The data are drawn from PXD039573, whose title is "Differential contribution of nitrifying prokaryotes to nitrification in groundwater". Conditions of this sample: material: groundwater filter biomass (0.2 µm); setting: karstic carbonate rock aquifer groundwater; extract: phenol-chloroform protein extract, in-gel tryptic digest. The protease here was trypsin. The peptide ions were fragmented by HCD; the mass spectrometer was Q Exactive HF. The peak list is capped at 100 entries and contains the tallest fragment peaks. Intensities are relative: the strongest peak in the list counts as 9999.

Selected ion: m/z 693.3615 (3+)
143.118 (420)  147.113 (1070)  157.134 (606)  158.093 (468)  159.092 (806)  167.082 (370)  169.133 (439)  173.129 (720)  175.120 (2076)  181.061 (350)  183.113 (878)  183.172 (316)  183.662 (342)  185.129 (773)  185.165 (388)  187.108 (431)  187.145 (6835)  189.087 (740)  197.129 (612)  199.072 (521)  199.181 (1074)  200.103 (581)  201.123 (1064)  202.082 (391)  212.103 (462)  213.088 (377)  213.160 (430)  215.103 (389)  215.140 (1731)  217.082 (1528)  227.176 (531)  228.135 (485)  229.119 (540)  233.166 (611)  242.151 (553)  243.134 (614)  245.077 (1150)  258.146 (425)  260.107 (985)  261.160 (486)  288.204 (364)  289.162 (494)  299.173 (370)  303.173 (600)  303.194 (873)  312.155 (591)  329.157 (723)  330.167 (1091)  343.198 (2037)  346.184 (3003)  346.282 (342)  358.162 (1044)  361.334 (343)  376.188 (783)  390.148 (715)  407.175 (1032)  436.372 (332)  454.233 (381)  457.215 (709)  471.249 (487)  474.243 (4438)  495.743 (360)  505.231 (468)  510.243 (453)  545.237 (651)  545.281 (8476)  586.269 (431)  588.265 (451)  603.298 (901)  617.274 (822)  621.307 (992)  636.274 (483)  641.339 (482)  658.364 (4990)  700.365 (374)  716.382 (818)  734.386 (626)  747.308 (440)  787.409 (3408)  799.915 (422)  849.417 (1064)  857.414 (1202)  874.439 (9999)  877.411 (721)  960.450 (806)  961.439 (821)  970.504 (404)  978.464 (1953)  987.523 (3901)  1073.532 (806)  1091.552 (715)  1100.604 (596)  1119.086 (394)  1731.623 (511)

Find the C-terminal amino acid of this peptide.
R (arginine).

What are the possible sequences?
1. TIQMFLDEIISELAQGNR (99%)

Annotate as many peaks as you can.
mz,ion
157.134,LA-CO internal
158.093,y1-NH3
173.129,IS-CO internal
175.120,y1
183.113,IS-H2O internal
185.129,LA internal
187.145,a2
189.087,SE-CO internal
197.129,b2-H2O
199.072,SE-H2O internal
199.181,II-CO internal
200.103,AQ internal
201.123,IS internal
215.140,b2
217.082,SE internal
227.176,II internal
229.119,LD internal
233.166,FL-CO internal
242.151,IQ internal
243.134,EI internal
245.077,DE internal
260.107,QM internal
261.160,FL internal
289.162,y2
312.155,ISE-H2O internal
329.157,y3-NH3
330.167,ISE internal
343.198,b3
346.184,y3
358.162,LDE internal
376.188,FLD internal
407.175,QMF internal
457.215,b4-NH3
471.249,LDEI internal
474.243,b4
505.231,FLDE internal
545.281,y5
603.298,b5-H2O
621.307,b5
641.339,y6-NH3
658.364,y6
716.382,b6-H2O
734.386,b6
787.409,y7
849.417,b7
857.414,y8-NH3
874.439,y8
960.450,b8-H2O
961.439,b8-NH3
970.504,y9-NH3
978.464,b8
987.523,y9
1073.532,b9-H2O
1091.552,b9
1100.604,y10